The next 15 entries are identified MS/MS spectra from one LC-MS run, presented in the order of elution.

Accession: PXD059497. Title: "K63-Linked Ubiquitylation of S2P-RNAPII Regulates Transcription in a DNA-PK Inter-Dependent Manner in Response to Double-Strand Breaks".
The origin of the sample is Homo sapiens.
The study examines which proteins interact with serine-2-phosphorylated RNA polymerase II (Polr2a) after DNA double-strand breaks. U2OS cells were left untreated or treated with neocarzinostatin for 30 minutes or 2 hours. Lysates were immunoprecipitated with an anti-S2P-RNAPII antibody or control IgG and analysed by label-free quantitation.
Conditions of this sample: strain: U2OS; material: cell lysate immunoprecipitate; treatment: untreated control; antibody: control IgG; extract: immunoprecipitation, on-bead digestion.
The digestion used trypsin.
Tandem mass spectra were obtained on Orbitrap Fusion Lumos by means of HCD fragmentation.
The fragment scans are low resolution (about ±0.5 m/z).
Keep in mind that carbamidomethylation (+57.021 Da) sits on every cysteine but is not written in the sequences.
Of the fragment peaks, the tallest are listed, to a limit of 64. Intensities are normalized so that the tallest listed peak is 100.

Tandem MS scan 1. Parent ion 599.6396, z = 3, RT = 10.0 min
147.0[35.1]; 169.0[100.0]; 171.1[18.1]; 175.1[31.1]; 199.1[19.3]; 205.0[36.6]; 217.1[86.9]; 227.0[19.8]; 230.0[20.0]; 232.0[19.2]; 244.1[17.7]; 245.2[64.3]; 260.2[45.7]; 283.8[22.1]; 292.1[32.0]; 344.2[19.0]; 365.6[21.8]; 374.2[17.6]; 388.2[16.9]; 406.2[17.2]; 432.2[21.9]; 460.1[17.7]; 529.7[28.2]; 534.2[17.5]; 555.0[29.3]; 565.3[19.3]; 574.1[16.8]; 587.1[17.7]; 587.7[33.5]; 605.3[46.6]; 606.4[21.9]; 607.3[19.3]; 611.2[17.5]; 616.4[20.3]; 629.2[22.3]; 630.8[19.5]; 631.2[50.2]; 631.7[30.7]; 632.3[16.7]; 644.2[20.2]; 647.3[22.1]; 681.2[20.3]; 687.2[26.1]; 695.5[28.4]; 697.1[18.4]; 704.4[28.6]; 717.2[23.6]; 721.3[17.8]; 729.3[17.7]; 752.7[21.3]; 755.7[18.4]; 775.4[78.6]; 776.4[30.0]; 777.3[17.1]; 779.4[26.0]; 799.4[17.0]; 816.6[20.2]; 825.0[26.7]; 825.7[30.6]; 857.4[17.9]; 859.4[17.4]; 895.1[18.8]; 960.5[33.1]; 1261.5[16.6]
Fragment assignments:
- 147.0: y1+
- 217.1: a2+
- 227.0: b2-H2O+
- 245.2: b2+
- 260.2: y2+
- 374.2: y3+
- 388.2: y7++
- 534.2: y4+
- 565.3: a5+
- 605.3: y5+
- 606.4: y5+ M+1
- 631.2: y12++
- 695.5: y13++
- 704.4: y6+
- 775.4: y7+
- 776.4: y7+ M+1
- 825.7: b15++
- 960.5: y9+
- 1261.5: y12+
Matches:
1. LMYKGEDGKAVACNIK (99%)
Protein's organism: Homo sapiens

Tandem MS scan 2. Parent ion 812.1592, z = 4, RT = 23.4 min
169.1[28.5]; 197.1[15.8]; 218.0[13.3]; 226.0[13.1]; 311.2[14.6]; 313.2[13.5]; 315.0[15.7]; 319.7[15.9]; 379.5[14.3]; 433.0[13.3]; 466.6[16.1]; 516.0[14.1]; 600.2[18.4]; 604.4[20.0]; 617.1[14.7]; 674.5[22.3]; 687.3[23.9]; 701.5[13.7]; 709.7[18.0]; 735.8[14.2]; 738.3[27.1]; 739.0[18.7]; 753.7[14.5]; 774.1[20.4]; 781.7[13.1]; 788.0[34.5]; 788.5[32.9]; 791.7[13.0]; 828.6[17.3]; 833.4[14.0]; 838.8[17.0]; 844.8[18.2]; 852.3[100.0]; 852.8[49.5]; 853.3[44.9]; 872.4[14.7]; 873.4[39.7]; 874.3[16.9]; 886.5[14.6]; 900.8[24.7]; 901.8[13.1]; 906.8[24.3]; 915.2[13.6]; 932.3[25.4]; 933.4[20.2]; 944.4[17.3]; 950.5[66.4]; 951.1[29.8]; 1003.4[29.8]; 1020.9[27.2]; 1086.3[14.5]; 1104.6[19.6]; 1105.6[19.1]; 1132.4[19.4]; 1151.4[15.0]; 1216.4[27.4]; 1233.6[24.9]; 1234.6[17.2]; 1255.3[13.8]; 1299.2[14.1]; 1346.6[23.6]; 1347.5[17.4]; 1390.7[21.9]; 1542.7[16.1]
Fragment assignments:
- 600.2: y5+
- 687.3: b6+
- 709.7: b12++
- 738.3: b13++
- 788.0: b14++
- 852.3: b15++
- 932.3: y9+
- 950.5: b17++
- 1003.4: y10+
- 1104.6: y11+
- 1216.4: y23++ or y12-NH3+
- 1233.6: y12+
- 1234.6: y12+ M+1
- 1346.6: y13+
- 1347.5: y13+ M+1
- 1390.7: a12+
- 1542.7: y15+
Matches:
1. KSKVEDKPFEETGVEPVLETASSSAHSTQK (90%)
Protein's organism: Homo sapiens

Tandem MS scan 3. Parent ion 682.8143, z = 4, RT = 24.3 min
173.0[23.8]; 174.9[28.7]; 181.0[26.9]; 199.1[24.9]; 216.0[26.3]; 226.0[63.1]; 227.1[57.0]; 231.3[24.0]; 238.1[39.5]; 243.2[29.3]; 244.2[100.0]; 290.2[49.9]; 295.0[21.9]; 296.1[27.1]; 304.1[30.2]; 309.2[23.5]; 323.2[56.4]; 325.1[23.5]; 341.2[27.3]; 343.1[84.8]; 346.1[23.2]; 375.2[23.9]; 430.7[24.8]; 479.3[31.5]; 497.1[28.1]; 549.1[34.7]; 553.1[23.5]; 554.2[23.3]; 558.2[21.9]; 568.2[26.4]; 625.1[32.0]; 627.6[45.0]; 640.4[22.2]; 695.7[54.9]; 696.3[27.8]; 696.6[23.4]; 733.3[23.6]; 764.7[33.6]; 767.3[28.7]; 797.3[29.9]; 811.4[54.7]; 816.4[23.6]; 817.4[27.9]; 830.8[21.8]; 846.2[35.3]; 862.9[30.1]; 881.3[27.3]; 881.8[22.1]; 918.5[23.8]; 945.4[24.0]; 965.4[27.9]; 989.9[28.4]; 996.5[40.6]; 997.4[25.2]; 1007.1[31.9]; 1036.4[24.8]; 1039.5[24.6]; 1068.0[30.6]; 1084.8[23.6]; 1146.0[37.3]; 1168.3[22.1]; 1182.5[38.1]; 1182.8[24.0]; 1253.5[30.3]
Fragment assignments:
- 216.0: a2+
- 226.0: b2-H2O+
- 244.2: b2+
- 290.2: y2+
- 325.1: b3-H2O+
- 343.1: b3+
- 497.1: b5+
- 568.2: y4+
- 696.3: y5+
- 846.2: y15++
- 881.3: y16++
- 945.4: y18++
- 996.5: y7+
- 997.4: y7+ M+1
- 1068.0: y21++
- 1182.5: y9+
- 1253.5: y10+
Matches:
1. QDVPGPASSGAAAASAHAADWNKYDDR (99%)
Protein's organism: Homo sapiens

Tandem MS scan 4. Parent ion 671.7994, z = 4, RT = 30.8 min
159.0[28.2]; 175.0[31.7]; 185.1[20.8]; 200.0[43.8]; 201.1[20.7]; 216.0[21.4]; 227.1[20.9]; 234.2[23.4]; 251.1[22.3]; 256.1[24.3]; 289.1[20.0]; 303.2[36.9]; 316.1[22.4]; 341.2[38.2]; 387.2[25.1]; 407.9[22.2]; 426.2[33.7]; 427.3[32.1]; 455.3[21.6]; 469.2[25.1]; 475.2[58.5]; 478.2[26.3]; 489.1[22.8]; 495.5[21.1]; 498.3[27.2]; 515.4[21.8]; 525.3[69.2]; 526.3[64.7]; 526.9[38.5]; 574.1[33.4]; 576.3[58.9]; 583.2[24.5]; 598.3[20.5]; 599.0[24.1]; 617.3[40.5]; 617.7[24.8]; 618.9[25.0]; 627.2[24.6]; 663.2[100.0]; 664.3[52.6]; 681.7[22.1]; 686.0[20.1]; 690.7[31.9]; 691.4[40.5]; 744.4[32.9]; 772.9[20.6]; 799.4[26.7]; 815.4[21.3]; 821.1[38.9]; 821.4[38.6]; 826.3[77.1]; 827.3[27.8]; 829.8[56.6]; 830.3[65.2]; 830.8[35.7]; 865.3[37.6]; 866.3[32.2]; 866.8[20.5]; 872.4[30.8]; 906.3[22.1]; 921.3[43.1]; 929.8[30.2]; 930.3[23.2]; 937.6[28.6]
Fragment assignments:
- 159.0: imm W
- 175.0: y1+
- 251.1: a2+
- 289.1: y2+
- 475.2: y3+
- 478.2: y7++
- 515.4: b13+++
- 576.3: y4+
- 663.2: y5+
- 664.3: y5+ M+1
- 690.7: b12++
- 799.4: b7+
- 826.3: y6+
- 827.3: y6+ M+1
- 830.3: b14++
- 865.3: b15++
- 929.8: b16++
Matches:
1. YDGRGHLHDLSEYDAEYSTWNR (99%)
Protein's organism: Homo sapiens

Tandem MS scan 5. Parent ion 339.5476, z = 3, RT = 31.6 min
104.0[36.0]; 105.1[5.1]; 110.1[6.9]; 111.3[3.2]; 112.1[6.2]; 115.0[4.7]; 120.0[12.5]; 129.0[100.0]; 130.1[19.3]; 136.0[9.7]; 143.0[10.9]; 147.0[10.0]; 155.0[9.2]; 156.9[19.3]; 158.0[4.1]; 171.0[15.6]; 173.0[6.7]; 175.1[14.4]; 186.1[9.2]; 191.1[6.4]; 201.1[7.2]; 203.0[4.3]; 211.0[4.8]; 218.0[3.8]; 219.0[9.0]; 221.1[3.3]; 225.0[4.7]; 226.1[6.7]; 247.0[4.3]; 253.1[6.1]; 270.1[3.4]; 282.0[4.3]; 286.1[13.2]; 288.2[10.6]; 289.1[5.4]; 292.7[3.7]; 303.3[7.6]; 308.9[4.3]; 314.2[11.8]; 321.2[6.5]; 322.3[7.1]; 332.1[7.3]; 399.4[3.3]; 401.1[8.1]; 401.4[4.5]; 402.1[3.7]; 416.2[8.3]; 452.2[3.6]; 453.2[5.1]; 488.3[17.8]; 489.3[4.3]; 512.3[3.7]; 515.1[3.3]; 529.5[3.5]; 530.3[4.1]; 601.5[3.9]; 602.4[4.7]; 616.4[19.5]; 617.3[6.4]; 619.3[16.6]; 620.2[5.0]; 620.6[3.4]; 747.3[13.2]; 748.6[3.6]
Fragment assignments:
- 104.0: imm M
- 129.0: y1-H2O+
- 143.0: a2+
- 147.0: y1+
- 171.0: b2+
- 270.1: b3+
- 286.1: y2-NH3+
- 303.3: y2+
- 401.1: b4+
- 416.2: y3+
- 452.2: y8++
- 488.3: b5+
- 489.3: b5+ M+1
- 616.4: y5+
- 617.3: y5+ M+1
- 747.3: y6+
Matches:
1. IGVMSLIRK (99%)
Protein's organism: Homo sapiens

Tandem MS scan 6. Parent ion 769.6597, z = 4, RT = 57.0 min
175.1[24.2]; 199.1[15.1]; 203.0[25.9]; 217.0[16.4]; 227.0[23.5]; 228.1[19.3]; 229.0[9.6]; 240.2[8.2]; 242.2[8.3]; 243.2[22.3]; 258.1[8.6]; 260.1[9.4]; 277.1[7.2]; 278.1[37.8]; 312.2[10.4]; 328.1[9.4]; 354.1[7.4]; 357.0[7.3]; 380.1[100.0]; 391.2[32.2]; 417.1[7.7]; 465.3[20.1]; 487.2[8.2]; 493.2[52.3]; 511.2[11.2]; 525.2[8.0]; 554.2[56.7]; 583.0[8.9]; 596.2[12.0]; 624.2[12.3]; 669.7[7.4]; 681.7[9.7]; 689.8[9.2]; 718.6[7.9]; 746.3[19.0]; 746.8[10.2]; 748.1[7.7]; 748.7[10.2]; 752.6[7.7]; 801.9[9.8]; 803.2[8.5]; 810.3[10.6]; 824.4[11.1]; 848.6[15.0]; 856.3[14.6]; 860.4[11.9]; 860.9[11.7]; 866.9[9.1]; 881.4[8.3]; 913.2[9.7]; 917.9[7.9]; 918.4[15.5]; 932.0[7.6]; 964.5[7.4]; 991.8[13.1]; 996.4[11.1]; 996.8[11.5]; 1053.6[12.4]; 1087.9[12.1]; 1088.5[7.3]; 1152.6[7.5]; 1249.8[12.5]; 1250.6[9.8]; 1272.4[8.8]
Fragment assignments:
- 175.1: y1+
- 203.0: b2+
- 417.1: a4+
- 487.2: y4+
- 689.8: y12++
- 746.3: y13++
- 810.3: y14++
- 824.4: y7+
- 866.9: y15++
- 932.0: y16++
- 996.4: y17++ or y26-H2O+++
- 1087.9: y19++
- 1152.6: y20++
- 1249.8: y11+
Matches:
1. AMLEAQQEALEELQLESPKLHAEAIKR (99%)
Protein's organism: Homo sapiens

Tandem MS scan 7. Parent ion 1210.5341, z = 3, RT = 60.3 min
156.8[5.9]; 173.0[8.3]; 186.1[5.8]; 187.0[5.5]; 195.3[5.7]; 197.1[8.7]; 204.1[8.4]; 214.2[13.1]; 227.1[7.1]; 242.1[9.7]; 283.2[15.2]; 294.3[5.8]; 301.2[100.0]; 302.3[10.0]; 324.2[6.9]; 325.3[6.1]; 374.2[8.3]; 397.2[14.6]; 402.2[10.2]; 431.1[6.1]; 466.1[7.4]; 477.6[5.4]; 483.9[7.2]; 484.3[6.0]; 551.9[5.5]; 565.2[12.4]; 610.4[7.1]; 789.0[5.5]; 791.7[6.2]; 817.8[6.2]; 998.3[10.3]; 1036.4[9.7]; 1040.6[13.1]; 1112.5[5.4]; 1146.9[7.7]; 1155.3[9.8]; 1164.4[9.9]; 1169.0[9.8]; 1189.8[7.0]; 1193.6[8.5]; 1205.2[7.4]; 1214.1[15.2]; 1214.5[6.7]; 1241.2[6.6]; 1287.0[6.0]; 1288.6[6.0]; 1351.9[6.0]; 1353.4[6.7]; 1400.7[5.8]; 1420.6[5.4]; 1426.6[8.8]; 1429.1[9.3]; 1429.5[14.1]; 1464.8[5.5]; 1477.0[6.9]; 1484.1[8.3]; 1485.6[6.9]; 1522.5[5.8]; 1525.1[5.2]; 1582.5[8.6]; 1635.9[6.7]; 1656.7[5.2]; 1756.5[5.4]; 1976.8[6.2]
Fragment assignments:
- 186.1: y2-H2O+
- 204.1: y2+
- 214.2: a2+
- 242.1: b2+
- 283.2: y3-H2O+ or y5++
- 301.2: y3+
- 397.2: b4-NH3+
- 402.2: y4+
- 565.2: y5+
- 1040.6: y10+
- 1155.3: y11+
- 1164.4: y21++
- 1351.9: y24++
- 1429.1: y26++
- 1484.1: y27-H2O++
- 1582.5: y15+
Matches:
1. QLGDSSGEGPEFVEEEEEVALRSDSEGSDYTPGK (90%)
Protein's organism: Homo sapiens

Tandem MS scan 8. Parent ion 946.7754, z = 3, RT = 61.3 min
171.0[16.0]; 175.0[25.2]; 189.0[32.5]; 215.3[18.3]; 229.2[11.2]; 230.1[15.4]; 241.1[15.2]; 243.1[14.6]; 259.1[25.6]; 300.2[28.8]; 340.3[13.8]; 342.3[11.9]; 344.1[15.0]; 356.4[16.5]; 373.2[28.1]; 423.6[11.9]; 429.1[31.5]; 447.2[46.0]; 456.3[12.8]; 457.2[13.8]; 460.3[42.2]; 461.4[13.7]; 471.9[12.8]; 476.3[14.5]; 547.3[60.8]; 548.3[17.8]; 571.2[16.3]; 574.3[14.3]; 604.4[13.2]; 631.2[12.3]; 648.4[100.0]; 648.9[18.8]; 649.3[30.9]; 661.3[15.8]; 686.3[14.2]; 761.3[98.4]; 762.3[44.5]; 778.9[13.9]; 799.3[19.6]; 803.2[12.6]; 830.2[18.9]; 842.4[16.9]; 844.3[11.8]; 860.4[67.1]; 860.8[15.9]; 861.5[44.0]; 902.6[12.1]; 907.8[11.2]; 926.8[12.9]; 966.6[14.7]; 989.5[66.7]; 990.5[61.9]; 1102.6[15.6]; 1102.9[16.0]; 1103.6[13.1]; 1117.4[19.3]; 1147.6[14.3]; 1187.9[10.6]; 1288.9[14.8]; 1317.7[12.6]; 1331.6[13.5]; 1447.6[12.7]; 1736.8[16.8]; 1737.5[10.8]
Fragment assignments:
- 171.0: b2-H2O+
- 175.0: y1+
- 189.0: b2+
- 259.1: y2-NH3+
- 300.2: b3-H2O+
- 373.2: y3+
- 429.1: b4-H2O+
- 447.2: b4+
- 460.3: y4+
- 461.4: y4+ M+1
- 547.3: y5+
- 548.3: y5+ M+1
- 574.3: b10++
- 631.2: b11++ or y6-NH3+
- 648.4: y6+
- 661.3: b6+
- 761.3: y7+
- 762.3: y7+ M+1
- 860.4: y8+
- 989.5: y9+
- 1102.6: y10+
- 1147.6: b10+
- 1331.6: y12+
- 1736.8: b15+
Matches:
1. STEEVDMKNINMDNDLEVLTSSPTR (99%)
Protein's organism: Homo sapiens

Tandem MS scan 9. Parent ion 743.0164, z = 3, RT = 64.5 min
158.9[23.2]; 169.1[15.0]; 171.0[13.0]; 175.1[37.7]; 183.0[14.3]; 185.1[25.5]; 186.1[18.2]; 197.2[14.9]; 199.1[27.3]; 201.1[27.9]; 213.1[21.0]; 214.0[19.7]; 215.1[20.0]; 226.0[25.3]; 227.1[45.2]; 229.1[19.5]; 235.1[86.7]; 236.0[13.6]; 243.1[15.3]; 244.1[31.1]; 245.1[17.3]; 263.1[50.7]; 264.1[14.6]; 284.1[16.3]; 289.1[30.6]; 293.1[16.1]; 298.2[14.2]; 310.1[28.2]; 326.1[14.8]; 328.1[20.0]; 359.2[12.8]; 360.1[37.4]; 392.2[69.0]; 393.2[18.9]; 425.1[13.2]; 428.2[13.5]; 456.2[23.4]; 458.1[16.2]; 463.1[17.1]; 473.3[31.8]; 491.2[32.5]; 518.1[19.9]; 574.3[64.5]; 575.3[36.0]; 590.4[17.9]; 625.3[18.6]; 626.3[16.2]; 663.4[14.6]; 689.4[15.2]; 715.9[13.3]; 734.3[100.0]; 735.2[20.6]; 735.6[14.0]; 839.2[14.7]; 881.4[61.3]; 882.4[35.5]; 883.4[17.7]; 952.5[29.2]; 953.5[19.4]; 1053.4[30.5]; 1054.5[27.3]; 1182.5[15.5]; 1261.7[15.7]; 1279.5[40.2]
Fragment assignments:
- 175.1: y1+
- 235.1: a2+
- 263.1: b2+
- 289.1: y2+
- 360.1: y3+
- 392.2: b3+
- 393.2: b3+ M+1
- 456.2: y4-NH3+
- 473.3: y4+
- 491.2: b4+
- 574.3: y5+
- 590.4: b5+
- 734.3: y6+
- 735.2: y6+ M+1
- 881.4: y7+
- 882.4: y7+ M+1
- 952.5: y8+
- 953.5: y8+ M+1
- 1053.4: y9+
- 1182.5: y10+
- 1279.5: y11+
Matches:
1. VYEVVNEDPETAFCTLANR (99%)
Protein's organism: Homo sapiens

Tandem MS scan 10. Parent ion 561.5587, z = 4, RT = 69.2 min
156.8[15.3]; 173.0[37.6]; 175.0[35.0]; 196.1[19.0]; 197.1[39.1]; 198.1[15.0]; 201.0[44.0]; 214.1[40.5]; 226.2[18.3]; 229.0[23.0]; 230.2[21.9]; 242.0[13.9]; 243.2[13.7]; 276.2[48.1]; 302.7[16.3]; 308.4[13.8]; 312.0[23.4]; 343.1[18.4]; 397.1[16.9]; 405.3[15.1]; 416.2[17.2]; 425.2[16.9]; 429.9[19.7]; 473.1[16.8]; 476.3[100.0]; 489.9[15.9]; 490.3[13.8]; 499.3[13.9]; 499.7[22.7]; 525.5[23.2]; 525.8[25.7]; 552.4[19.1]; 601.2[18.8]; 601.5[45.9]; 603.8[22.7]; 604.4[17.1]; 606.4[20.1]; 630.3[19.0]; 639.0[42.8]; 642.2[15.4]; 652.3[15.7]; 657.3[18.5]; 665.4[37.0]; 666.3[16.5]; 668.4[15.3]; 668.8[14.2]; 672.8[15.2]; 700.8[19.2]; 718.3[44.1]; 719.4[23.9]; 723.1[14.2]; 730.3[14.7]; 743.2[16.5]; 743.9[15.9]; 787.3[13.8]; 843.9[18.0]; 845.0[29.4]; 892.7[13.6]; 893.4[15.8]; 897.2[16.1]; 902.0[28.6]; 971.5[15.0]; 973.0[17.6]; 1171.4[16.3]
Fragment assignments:
- 175.0: y1+
- 214.1: a2+
- 242.0: b2+
- 276.2: y2+
- 302.7: y5++
- 312.0: b3-NH3+
- 405.3: y3+
- 416.2: y7++
- 425.2: b4-NH3+
- 476.3: y4+
- 525.5: y13+++
- 601.5: y15+++
- 604.4: y5+
- 639.0: y16+++
- 652.3: b6-H2O+
- 718.3: y6+
- 719.4: y6+ M+1
- 743.9: y12++
- 787.3: y13++
- 845.0: y14++
- 902.0: y15++
Matches:
1. QLSLLDSRWEALLNKAETR (99%)
Protein's organism: Homo sapiens

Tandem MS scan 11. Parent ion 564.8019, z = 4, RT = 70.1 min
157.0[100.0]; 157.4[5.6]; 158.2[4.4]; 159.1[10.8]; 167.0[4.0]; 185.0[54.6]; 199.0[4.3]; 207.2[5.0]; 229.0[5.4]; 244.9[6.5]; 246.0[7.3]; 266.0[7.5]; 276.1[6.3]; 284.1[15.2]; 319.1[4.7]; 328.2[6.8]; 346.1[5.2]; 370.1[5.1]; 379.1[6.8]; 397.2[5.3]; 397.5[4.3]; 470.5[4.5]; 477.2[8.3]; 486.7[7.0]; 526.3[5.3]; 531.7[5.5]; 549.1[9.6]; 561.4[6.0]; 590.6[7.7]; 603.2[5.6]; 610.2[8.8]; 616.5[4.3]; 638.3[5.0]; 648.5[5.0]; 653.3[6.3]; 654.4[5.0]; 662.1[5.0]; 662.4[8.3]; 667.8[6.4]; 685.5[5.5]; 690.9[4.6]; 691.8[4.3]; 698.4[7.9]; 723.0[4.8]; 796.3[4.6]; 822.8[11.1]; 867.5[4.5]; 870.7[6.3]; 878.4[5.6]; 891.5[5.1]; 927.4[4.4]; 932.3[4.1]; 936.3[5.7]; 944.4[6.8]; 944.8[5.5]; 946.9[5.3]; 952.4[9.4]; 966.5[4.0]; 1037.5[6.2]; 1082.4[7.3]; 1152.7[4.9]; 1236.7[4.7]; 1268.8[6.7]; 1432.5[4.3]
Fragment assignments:
- 157.0: a2+
- 167.0: b2-H2O+
- 185.0: b2+
- 284.1: y2+
- 397.2: y3+
- 477.2: y8++
- 549.1: y14+++
- 653.3: y5+
- 822.8: y14++
- 944.4: y16++
- 952.4: y8+
- 1152.7: y10+
Matches:
1. ALALDETFKDAEDALQKLHK (99%)
Protein's organism: Homo sapiens

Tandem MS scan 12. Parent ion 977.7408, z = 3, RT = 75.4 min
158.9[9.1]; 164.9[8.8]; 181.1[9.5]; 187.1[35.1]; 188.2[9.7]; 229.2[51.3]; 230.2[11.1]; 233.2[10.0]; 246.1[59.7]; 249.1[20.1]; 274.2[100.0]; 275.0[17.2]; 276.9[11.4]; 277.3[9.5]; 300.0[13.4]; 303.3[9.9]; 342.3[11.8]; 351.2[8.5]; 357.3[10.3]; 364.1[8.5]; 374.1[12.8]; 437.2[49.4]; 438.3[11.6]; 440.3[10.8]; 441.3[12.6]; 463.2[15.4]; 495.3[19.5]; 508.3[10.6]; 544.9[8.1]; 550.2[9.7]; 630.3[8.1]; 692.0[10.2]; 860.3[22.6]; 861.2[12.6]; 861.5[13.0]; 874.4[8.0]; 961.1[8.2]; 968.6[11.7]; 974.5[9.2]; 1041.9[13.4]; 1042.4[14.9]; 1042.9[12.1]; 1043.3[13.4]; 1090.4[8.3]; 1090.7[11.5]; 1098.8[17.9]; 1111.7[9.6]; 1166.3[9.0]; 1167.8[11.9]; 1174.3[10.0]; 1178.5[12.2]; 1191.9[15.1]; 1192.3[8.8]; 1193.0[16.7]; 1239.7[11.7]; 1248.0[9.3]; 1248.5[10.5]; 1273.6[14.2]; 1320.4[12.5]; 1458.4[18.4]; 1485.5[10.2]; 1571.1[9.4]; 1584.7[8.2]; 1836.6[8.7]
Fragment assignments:
- 158.9: imm W
- 246.1: a2+
- 274.2: b2+
- 351.2: y3+
- 437.2: b3+
- 495.3: y5+
- 550.2: b4+
- 630.3: y11++
- 860.3: y15++
- 968.6: y17++
- 1042.4: y18++
- 1098.8: y19++
- 1191.9: y21++
- 1248.5: y22++
Matches:
1. SWYIADIFTDESEDDRDSCMGSGFK (90%)
Protein's organism: Homo sapiens

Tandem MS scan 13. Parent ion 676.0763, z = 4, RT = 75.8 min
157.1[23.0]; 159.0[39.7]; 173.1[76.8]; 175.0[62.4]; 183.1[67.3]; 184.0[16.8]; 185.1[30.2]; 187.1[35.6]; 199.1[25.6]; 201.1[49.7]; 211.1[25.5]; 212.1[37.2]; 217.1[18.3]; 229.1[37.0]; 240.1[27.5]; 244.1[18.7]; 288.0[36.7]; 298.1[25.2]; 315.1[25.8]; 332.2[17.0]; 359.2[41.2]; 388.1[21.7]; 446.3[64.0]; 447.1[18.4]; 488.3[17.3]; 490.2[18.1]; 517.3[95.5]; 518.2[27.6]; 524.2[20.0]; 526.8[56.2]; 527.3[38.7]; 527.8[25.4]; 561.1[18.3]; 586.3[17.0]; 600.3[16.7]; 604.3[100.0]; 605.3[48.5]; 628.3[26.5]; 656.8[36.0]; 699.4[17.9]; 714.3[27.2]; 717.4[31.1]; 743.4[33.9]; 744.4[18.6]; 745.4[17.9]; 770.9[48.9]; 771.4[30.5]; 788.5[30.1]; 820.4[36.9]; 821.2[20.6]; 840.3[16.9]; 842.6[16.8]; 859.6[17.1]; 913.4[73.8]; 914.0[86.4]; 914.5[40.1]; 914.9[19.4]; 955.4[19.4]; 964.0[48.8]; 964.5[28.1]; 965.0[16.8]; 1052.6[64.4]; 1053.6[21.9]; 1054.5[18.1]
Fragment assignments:
- 157.1: y1-H2O+
- 175.0: y1+
- 240.1: b3-H2O+
- 315.1: b4+
- 359.2: y3+
- 388.1: a5+
- 446.3: y4+
- 447.1: y4+ M+1
- 517.3: y5+
- 518.2: y5+ M+1
- 586.3: y6-H2O+
- 604.3: y6+
- 605.3: y6+ M+1
- 699.4: y7-H2O+
- 717.4: y7+
- 788.5: y8+
- 859.6: y9+
Matches:
1. AGEGTYALDSESCMEKLAALSASLAR (90%)
Protein's organism: Homo sapiens

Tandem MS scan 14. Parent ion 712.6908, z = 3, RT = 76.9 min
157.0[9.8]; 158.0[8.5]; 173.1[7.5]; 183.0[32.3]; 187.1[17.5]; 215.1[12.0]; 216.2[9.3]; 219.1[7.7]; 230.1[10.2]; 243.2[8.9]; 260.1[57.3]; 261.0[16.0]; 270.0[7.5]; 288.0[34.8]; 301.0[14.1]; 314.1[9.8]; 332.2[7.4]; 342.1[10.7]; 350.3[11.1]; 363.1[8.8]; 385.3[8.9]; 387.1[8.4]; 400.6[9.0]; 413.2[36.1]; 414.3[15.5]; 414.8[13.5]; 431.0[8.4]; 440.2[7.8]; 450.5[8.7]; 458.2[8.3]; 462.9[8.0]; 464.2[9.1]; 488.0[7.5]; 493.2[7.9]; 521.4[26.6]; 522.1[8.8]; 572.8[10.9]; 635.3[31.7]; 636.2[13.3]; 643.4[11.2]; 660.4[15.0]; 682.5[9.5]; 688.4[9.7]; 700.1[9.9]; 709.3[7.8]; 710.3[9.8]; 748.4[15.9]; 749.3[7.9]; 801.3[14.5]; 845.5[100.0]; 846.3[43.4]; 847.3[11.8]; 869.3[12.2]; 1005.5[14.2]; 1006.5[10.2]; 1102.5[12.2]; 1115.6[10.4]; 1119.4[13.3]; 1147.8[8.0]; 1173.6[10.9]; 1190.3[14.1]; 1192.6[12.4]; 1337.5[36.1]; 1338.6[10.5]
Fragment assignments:
- 157.0: y1-H2O+
- 173.1: y3-H2O++
- 260.1: a2+
- 270.0: b2-H2O+
- 288.0: b2+
- 363.1: y3+
- 387.1: b3+
- 440.2: b4-H2O+
- 458.2: b4+
- 464.2: y4+
- 521.4: y5+
- 635.3: y6+
- 636.2: y6+ M+1
- 660.4: y12-H2O++
- 748.4: y7+
- 749.3: y7+ M+1
- 845.5: y8+
- 846.3: y8+ M+1
- 1005.5: y9+
- 1006.5: y9+ M+1
- 1102.5: y10-NH3+
- 1119.4: y10+
- 1190.3: y11+
- 1337.5: y12+
- 1338.6: y12+ M+1
Matches:
1. TWVAELVFANCPLNGTSTR (99%)
Protein's organism: Homo sapiens

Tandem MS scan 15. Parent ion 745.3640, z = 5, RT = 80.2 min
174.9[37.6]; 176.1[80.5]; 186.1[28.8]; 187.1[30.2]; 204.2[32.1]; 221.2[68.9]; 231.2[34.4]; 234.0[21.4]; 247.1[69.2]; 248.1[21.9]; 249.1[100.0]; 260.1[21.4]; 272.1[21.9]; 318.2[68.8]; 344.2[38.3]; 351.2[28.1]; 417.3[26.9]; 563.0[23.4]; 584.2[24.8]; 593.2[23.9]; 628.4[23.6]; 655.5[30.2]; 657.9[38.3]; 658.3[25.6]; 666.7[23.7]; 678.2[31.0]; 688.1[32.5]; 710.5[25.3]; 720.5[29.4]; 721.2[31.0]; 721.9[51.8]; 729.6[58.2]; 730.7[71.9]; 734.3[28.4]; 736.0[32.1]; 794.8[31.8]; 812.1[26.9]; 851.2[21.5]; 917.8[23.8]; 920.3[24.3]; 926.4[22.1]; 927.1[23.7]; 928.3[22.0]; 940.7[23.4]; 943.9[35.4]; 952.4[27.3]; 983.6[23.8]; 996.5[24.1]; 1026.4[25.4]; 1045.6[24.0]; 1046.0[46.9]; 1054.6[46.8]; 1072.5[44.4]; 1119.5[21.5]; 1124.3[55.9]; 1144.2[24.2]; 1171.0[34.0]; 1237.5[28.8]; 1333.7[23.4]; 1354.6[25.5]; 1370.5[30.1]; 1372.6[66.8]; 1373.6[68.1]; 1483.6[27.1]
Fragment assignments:
- 186.1: y2-H2O+
- 204.2: y2+
- 221.2: a2+
- 231.2: b2-H2O+
- 249.1: b2+
- 318.2: y3+
- 344.2: b3-H2O+
- 417.3: y4+
- 658.3: y6+ or b11++
- 666.7: y11++
- 730.7: y12++
- 943.9: y8+
- 996.5: y17++
- 1119.5: y19++
- 1354.6: b12-H2O+
- 1372.6: b12+
- 1373.6: b12+ M+1
Matches:
1. FTLDCTHPVEDGIMDAANFEQFLQERIKVNGK (90%)
Protein's organism: Homo sapiens